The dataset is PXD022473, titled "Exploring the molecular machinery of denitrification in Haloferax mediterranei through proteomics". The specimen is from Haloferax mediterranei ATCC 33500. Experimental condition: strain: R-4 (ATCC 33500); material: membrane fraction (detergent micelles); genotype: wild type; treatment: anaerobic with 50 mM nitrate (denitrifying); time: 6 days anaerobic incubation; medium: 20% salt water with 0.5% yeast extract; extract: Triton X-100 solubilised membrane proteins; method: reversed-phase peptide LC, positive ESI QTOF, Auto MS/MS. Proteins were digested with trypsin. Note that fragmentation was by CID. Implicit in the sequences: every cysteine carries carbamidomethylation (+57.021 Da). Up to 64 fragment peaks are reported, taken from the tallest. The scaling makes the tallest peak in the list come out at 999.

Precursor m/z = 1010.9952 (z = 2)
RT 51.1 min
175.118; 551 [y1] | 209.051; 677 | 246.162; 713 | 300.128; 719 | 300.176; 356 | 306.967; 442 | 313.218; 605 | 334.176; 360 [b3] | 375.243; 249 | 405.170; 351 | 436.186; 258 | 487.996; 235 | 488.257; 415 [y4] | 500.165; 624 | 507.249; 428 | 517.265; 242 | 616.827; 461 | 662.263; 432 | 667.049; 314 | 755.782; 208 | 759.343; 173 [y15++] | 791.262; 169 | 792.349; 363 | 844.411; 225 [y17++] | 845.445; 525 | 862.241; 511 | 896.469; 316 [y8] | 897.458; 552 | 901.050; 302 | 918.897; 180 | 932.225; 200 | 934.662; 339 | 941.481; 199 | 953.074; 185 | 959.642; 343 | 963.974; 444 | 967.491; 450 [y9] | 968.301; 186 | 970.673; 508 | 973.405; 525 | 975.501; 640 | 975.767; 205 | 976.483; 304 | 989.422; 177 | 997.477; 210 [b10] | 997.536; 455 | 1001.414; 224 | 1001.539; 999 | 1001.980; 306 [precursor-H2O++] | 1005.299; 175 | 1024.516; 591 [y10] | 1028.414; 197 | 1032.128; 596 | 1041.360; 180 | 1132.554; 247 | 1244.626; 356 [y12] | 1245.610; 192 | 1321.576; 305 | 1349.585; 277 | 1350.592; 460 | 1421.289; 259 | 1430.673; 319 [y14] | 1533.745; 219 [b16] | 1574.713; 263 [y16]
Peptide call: GLYLGSGEGYGASHAINQAR, probability 0.99
Modifications: none
Calculated mass: 2019.9763 Da
Precursor mass error: -0.2 ppm
Bond coverage: 10 of 19
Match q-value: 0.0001
Order taken from the database: G1-Y3, G7-E8, G9-Y10, S13-I16, N17-A19